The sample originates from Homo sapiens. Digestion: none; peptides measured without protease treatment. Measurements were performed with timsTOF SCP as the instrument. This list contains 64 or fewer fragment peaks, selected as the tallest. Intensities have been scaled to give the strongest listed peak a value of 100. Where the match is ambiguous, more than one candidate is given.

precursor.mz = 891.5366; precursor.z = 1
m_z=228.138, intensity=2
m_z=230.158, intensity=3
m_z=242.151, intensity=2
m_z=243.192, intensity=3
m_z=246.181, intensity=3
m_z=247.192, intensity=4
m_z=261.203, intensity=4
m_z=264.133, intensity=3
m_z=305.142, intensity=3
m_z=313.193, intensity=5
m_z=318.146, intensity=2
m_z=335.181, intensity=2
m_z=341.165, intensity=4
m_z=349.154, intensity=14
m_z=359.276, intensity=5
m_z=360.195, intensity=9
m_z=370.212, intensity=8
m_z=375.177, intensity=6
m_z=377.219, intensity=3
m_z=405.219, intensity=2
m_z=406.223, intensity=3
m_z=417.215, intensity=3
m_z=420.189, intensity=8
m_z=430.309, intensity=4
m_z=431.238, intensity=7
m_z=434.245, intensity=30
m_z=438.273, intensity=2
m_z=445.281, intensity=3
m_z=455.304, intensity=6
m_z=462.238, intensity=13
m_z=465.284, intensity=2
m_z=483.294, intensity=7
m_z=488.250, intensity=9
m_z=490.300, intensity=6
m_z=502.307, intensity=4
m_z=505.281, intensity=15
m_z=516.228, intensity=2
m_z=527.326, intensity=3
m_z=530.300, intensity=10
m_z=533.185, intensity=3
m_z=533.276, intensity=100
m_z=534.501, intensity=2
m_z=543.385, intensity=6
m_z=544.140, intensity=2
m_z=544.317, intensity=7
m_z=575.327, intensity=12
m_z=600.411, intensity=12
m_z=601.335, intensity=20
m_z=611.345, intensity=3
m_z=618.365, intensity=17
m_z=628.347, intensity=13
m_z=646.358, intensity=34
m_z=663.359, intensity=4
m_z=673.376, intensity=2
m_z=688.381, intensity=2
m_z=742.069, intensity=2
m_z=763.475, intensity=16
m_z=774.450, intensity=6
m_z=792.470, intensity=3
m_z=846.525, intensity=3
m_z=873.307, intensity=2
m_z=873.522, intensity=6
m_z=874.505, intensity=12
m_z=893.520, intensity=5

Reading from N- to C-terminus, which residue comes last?
The residue is valine (V).

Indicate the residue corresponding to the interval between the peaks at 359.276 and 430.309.
A gap of 71.033 fits alanine (A), residue mass 71.037.

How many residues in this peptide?
9 amino acid residues.

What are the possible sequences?
GAYGLALKV
Confidence: fairly high
Other candidates: none

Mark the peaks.
242.151 int. GLA, 246.181 y2, 264.133 a3, 349.154 b4, 359.276 y3, 405.219 int. AYGL, 430.309 y4, 434.245 a5, 462.238 b5, 505.281 a6, 533.276 b6, 543.385 y5, 600.411 y6, 618.365 a7, 628.347 b7-H2O, 646.358 b7, 763.475 y7, 774.450 b8, 873.522 precursor-H2O, 874.505 precursor-NH3

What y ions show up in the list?
y2, y3, y4, y5, y6 and y7.

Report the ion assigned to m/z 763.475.
m/z 763.475 is identified as y7, representing the last 7 residues (YGLALKV), charge 1+.

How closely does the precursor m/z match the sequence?
The m/z should be 891.5298 in theory, so the error is +7.6 ppm.